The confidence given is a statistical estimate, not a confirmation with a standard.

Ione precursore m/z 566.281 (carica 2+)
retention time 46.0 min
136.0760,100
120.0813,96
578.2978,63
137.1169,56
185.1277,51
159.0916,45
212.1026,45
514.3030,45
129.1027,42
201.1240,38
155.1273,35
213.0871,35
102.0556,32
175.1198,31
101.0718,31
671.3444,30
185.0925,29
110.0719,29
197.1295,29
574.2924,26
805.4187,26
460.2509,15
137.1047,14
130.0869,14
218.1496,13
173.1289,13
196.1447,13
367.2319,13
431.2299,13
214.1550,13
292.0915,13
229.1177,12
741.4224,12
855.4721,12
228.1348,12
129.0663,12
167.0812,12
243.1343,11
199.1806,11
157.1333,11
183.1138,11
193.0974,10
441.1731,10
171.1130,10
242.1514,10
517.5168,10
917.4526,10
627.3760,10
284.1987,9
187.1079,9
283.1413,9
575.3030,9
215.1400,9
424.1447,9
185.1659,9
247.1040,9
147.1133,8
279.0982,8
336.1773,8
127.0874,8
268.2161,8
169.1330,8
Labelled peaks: immonium F (120.0813) | a_2 (185.0925) | y_1 (185.1277) | b_2 (213.0871) | y_2 (284.1987) | y_3-CH4SO (367.2319) | b_4-NH3 (424.1447) | y_3 (431.2299) | b_4 (441.1731) | y_4-CH4SO (514.3030) | y_4 (578.2978) | y_6 (805.4187) | y_7-CH4SO (855.4721)
Likeliest peptide: DPNNLFM(ox)VR(+10)
Match confidence: secure
PTMs: oxidation on M7 and a heavy SILAC label on R9
Theoretical neutral mass: 1130.5418 Da
Share of listed intensity explained: 30%
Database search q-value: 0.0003
Source protein: 26S proteasome non-ATPase regulatory subunit 2 (PSMD2, Q13200)
Residues: 755-763
Observed mass: 1130.547 Da
Order not shown by the fragments: D1-P2

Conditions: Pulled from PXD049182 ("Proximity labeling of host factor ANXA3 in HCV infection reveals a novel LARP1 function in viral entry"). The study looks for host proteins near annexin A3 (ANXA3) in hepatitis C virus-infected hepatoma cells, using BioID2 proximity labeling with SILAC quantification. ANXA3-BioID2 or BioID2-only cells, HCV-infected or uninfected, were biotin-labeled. The sample: organism: Homo sapiens; hepatitis C virus; strain: Huh7.5; material: cell lysate streptavidin pull-down; extract: biotinylated proteins, streptavidin enrichment, in-gel trypsin digest. The protease used was trypsin. Data were collected with HCD fragmentation on Q Exactive.